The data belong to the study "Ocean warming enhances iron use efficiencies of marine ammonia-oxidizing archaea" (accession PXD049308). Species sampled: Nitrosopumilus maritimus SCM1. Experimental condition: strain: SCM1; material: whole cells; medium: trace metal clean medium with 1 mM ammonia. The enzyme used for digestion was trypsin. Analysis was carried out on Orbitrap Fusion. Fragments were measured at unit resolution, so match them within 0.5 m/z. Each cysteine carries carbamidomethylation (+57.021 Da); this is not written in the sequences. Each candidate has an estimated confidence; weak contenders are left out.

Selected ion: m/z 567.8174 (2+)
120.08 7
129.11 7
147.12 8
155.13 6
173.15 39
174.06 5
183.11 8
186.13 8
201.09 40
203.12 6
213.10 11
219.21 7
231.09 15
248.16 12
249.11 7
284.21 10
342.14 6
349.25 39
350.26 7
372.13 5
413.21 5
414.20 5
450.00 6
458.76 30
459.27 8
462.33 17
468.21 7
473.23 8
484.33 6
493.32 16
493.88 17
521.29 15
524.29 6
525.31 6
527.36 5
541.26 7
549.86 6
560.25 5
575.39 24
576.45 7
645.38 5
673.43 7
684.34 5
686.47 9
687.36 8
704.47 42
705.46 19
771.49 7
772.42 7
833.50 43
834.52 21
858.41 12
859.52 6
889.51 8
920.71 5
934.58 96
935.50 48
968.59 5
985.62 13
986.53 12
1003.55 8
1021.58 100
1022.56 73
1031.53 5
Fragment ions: 147.12 is y1; 248.16 is y2; 349.25 is y3; 462.33 is y4; 575.39 is y5; 704.47 is y6; 833.50 is y7; 934.58 is y8; 1021.58 is y9; 201.09 is b2; 560.25 is b5; 673.43 is b6; 129.11 is y1-H2O; 231.09 is y2-NH3; 686.47 is y6-H2O; 458.76 is y8-H2O^2; 1003.55 is y9-H2O; 183.11 is b2-H2O; 284.21 is b3-H2O; 413.21 is b4-H2O; 414.20 is b4-NH3; 173.15 is a2; 645.38 is a6; 350.26 is y3 isotope; 576.45 is y5 isotope; 705.46 is y6 isotope; 834.52 is y7 isotope; 935.50 is y8 isotope; 1022.56 is y9 isotope
Candidate: ISTEELLTTK
Confidence: very strong
PTMs: none
Elemental formula: C49H87N11O19
Monoisotopic mass: 1133.6180 Da
Mass error: +2.0 ppm
Matched intensity: 73%
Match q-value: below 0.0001
Measured neutral mass: 1133.620 Da
Order taken from the database: none